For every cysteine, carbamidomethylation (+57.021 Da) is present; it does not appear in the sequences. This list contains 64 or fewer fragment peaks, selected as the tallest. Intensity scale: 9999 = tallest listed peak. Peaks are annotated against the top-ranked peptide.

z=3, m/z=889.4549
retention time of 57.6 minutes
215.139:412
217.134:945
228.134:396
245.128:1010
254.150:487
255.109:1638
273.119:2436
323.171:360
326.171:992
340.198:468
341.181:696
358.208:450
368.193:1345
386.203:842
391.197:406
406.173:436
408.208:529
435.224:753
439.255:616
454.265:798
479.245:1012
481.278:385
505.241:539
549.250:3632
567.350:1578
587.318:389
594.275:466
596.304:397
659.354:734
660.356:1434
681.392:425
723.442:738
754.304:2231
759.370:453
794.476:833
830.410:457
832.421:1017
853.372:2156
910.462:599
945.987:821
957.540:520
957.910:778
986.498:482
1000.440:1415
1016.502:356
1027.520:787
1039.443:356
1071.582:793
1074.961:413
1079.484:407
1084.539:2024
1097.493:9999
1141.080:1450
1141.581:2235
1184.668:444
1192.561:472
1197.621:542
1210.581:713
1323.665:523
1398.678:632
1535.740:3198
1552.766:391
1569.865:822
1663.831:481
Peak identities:
408.208  y4
479.245  y5 +A
594.275  y6 +D
754.304  y7 +C
853.372  y8 +V
1000.440  y9 +F
1097.493  y10 +P
549.250  y10^2
1210.581  y11 +L
1323.665  y12 +L
1535.740  y14 +PD
1663.831  y15 +K
832.421  y15^2
910.462  y17^2 +GV
945.987  y18^2 +A
1027.520  y19^2 +Y
1084.539  y20^2 +N
1141.080  y21^2 +L
1197.621  y22^2 +L
273.119  b3 +GNT
386.203  b4 +L
1569.865  b15
1079.484  y10-H2O
1192.561  y11-H2O
255.109  b3-H2O
368.193  b4-H2O
481.278  b5-H2O
596.304  b6-NH3
759.370  b7-NH3
830.410  b8-NH3
986.498  b10-NH3
358.208  a4
215.139  int(TL)
217.134  int(PF-CO)
228.134  int(LN)
245.128  int(PF)
326.171  int(PDL)
341.181  int(KPD)
391.197  int(LNY)
406.173  int(NYAG)
439.255  int(PDLL)
454.265  int(KPDL)
1141.581  y21^2 M+1
Plausible peptides:
1. GNTLLNYAGVKPDLLPFVCDASSSK (prob. 0.99)
Modifications: only the fixed ones
Mass error: +0.3 ppm
Backbone bonds with an ion: 17 of 24
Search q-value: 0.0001
Protein match: Slr1610 protein (slr1610, P72888)
Residues: 348-372
Species: Synechocystis sp.
Observed mass: 2665.343 Da
Residues whose order the peaks leave open: G1-T3, G9-V10, P12-D13, S22-K25

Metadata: Sample from Synechocystis sp. PCC 6803 substr. GT-I. Proteins were cut into peptides with trypsin. Spectra were recorded on Q Exactive HF using HCD fragmentation.